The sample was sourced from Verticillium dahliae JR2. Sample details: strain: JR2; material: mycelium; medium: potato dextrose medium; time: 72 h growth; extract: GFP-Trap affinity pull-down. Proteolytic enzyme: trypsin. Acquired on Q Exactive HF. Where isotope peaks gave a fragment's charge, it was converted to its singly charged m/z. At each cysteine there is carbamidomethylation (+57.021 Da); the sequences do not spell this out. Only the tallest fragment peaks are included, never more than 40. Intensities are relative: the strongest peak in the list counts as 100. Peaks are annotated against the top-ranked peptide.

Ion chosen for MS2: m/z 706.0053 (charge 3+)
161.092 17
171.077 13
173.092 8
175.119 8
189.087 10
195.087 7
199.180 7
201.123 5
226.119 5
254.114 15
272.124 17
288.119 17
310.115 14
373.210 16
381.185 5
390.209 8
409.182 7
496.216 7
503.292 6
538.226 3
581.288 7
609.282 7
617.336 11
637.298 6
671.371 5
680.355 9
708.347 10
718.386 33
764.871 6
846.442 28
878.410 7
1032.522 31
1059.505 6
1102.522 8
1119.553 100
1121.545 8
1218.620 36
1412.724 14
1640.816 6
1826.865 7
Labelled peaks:
- 175.119: y1 +R
- 390.209: y3 +NT
- 503.292: y4 +L
- 617.336: y5 +N
- 718.386: y6 +T
- 846.442: y7 +Q
- 1032.522: y8 +W
- 1119.553: y9 +S
- 1218.620: y10 +V
- 1640.816: y14
- 1826.865: y16 +AD
- 189.087: b2 +ST
- 1102.522: y9-NH3
- 171.077: b2-H2O
- 272.124: b3-H2O
- 161.092: a2
- 173.092: int TA
- 195.087: int GH
- 288.119: int TAD
- 310.115: int N[Deamidated]GH
- 381.185: int GHVS
- 409.182: int N[Deamidated]GHV
First choice: STTADLN[Deamidated]GHVSWQTNLNTR, probability 95%
Chemical formula: C88H138N28O33
Matched intensity: 74%
Cleavages seen: 12 of 18
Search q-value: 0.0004
Precursor neutral mass: 2114.994 Da